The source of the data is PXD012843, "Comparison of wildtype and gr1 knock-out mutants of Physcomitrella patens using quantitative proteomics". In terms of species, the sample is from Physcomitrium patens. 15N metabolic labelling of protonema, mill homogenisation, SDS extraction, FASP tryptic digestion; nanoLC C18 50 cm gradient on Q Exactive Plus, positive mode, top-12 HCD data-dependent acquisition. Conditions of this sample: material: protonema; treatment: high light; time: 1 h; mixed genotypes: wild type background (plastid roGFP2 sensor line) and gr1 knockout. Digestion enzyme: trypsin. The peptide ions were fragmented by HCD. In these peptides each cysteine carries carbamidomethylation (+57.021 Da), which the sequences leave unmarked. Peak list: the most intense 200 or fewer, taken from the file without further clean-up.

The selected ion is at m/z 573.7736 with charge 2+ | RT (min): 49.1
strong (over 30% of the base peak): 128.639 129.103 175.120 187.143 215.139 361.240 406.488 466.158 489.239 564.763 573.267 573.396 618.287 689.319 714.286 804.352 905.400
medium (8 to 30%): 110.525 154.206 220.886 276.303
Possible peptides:
1) AGLTDAEGEQR (confidence 99%)
Mods: none
Molecular formula: C45H75N15O20
Calculated mass: 1145.5313 Da
Precursor mass error: +1.2 ppm
Explained intensity: 51%
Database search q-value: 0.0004
Protein: Plasma membrane ATPase (LOC112277771, A0A2K1ICC3)
Taxon: Physcomitrium patens
Stretches of unproven order: A1-L3, G8-Q10
Assigned peaks: y1 = 175.120, internal LT-CO = 187.143, internal LT = 215.139, y4 = 489.239, p-H2O^2 = 564.763, y5 = 618.287, y6 = 689.319, y7 = 804.352, y8 = 905.400